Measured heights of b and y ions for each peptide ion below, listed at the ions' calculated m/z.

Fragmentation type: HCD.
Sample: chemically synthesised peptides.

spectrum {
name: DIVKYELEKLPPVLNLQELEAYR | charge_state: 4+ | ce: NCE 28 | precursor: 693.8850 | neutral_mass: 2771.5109
# m/e,Relative intensity,Annotation
762.937,100,b13^2+
780.389,81,y6
876.501,75,b15^2+
908.447,62,y7
651.346,56,y5
819.479,44,b14^2+
229.118,38,b2
538.262,31,y4
175.119,25,y1
409.219,25,y3
664.877,19,b11^2+
708.065,19,b18^3+
933.043,19,b16^2+
328.187,12,b3
338.182,12,y2
511.269,12,y8^2+
616.350,12,b10^2+
622.364,12,b16^3+
990.514,12,b8
1021.531,12,y8
1061.593,12,b18^2+
812.453,6,b21^3+
}

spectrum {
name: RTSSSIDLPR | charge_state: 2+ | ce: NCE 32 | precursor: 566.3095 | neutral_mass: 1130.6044
# m/e,Relative intensity,Annotation
385.256,100,y3
747.363,100,b7
175.119,24,y1
860.447,17,b8
272.172,10,y2
975.511,10,y9
632.336,5,b6
874.463,5,y8
957.500,5,b9
}

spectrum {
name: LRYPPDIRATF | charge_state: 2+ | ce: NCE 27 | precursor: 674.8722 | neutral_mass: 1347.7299
# m/e,Relative intensity,Annotation
607.356,100,y5
742.388,97,b6
166.086,15,y1
1079.552,15,y9
916.489,14,y8
270.192,11,b2
433.256,7,b3
458.748,7,y8^2+
506.290,6,b8^2+
267.134,4,y2
819.436,3,y7
855.472,3,b7
}